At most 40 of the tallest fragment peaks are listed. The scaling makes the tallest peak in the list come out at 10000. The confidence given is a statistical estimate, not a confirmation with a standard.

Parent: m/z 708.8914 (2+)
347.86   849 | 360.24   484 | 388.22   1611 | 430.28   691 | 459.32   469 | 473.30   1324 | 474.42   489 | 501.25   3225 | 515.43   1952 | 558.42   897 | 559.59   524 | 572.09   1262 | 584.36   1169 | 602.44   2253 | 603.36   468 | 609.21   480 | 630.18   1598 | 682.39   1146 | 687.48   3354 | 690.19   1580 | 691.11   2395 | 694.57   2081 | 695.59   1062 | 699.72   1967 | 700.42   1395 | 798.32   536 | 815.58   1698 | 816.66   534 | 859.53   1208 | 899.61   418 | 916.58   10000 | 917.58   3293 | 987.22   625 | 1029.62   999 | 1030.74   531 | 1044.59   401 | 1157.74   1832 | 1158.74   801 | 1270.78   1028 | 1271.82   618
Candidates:
* [-17.0265]-QYIITQEQGLLK (secure, 99%)
Modifications: cyclisation to pyroglutamate on the N-terminus
Molecular formula: C65H105N15O20
Mass error: +1.6 ppm
Intensity explained: 74%
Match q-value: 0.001
Precursor neutral mass: 1415.768 Da
Residues whose order the peaks leave open: Q1-Y2
Fragment assignments:
347.86   849 <unknown> | 360.24   484 <a3> | 388.22   1611 <b3> | 430.28   691 <y4> | 459.32   469 <unknown> | 473.30   1324 <a4> | 474.42   489 <unknown> | 501.25   3225 <b4> | 515.43   1952 <y9 2+> | 558.42   897 <y5> | 559.59   524 <unknown> | 572.09   1262 <y10 2+> | 584.36   1169 <b5-H2O> | 602.44   2253 <b5> | 603.36   468 <b5 13C> | 609.21   480 <unknown> | 630.18   1598 <unknown> | 682.39   1146 <unknown> | 687.48   3354 <y6> | 690.19   1580 <unknown> | 691.11   2395 <unknown> | 694.57   2081 <unknown> | 695.59   1062 <unknown> | 699.72   1967 <precursor-H2O 2+> | 700.42   1395 <unknown> | 798.32   536 <unknown> | 815.58   1698 <y7> | 816.66   534 <y7 13C> | 859.53   1208 <b7> | 899.61   418 <y8-NH3> | 916.58   10000 <y8> | 917.58   3293 <y8 13C> | 987.22   625 <unknown> | 1029.62   999 <y9> | 1030.74   531 <y9 13C> | 1044.59   401 <b9> | 1157.74   1832 <b10> | 1158.74   801 <b10 13C> | 1270.78   1028 <b11> | 1271.82   618 <b11 13C>

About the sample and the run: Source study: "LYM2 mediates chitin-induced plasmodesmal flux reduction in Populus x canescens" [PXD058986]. Sample from Populus tremula x Populus alba. Conditions of this sample: strain: INRA 717-1B4; material: leaf; extract: chitin bead affinity pull-down, SDS-PAGE gel slice in-gel tryptic digest. Digestion was done with trypsin. The instrument was LTQ Orbitrap Velos. Fragment m/z values are accurate only to about 0.5.